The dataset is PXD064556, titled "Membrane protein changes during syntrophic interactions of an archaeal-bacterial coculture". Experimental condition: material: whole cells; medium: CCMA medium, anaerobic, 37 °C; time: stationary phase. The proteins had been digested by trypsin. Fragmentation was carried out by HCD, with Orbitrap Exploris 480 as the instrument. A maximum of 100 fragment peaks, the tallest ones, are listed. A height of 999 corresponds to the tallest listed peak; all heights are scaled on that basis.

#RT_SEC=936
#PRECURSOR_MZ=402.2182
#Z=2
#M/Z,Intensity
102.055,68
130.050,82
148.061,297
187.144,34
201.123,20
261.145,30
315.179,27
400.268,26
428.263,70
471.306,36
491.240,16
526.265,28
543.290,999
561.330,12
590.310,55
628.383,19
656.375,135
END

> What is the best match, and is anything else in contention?
  RTGIDIE, secure

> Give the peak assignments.
102.06: Imm-E
130.05: y1-H2O
148.06: y1
261.15: y2
315.18: b3
400.27: a4
428.26: b4
526.27: b5-NH3
543.29: b5
628.38: a6
656.38: b6